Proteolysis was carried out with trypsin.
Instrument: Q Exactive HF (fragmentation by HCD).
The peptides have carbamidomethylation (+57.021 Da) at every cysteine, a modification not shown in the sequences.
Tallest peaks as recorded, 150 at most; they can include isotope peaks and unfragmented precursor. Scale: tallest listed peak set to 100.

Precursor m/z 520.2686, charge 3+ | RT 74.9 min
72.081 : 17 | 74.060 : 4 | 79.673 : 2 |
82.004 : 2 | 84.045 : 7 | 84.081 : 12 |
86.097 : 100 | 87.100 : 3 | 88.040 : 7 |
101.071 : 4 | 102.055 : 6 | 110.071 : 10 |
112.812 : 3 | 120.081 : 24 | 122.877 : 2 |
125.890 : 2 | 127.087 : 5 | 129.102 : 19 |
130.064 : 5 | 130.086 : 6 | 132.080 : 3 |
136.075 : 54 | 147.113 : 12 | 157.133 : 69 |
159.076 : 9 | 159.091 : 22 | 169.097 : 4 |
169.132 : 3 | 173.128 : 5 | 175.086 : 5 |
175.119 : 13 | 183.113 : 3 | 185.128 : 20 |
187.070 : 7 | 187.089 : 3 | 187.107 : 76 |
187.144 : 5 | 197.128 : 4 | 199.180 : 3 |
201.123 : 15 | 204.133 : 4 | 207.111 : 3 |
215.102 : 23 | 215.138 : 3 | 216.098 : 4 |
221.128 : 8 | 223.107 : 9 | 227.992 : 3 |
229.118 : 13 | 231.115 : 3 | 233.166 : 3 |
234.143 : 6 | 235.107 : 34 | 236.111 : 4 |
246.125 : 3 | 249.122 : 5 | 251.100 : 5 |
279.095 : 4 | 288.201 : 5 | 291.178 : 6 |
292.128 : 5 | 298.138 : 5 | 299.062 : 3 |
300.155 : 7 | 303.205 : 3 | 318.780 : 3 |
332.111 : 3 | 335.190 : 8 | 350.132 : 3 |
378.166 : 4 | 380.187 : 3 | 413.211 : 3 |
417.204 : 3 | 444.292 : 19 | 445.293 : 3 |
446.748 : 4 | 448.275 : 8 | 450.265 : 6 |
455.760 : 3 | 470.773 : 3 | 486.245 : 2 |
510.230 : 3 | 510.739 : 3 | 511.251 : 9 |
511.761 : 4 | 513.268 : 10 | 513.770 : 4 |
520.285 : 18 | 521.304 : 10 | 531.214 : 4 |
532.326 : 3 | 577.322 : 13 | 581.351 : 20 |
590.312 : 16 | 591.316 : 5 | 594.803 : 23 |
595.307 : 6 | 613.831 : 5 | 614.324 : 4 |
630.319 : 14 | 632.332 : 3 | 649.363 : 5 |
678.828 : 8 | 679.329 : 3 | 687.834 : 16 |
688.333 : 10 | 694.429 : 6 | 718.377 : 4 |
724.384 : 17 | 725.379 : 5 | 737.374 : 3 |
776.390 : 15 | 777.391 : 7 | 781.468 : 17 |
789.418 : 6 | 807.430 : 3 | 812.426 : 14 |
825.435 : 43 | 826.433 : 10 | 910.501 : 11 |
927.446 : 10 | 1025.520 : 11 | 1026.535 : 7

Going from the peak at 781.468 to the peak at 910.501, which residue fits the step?
The spacing comes out at 129.033. That corresponds to glutamate (E), residue mass 129.043.

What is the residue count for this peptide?
Length: 14 residues.

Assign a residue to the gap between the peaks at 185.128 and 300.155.
The gap is 115.027, which matches aspartate (D), residue mass 115.027.

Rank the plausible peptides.
ALDAYDESLHGVLR
Probability correct: 0.99

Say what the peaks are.
72.081: imm. V | 84.045: imm. E-H2O | 86.097: imm. L/I | 87.100: imm. L/I M+1 | 88.040: imm. D | 102.055: imm. E | 110.071: imm. H | 136.075: imm. Y | 157.133: a2 | 159.076: int. DA-CO | 173.128: int. SL-CO | 175.119: y1 | 183.113: int. SL-H2O | 185.128: b2 | 187.070: int. DA | 201.123: int. SL | 207.111: int. AY-CO | 229.118: int. LD | 235.107: int. AY | 236.111: int. AY M+1 | 251.100: int. YD-CO | 279.095: int. YD | 288.201: y2 | 291.178: y5 2+ | 300.155: b3 | 350.132: int. DAY | 444.292: y4 | 445.293: y4 M+1 | 446.748: y8-H2O 2+ | 455.760: y8 2+ | 513.268: y9 2+ | 513.770: y9 2+ M+1 | 581.351: y5 | 594.803: y10 2+ | 595.307: y10 2+ M+1 | 630.319: y11 2+ | 678.828: y12-H2O 2+ | 679.329: y12-H2O 2+ M+1 | 687.834: y12 2+ | 688.333: y12 2+ M+1 | 694.429: y6 | 781.468: y7 | 910.501: y8 | 1025.520: y9

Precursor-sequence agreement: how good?
Theory gives m/z 520.2669; the error is then +3.4 ppm.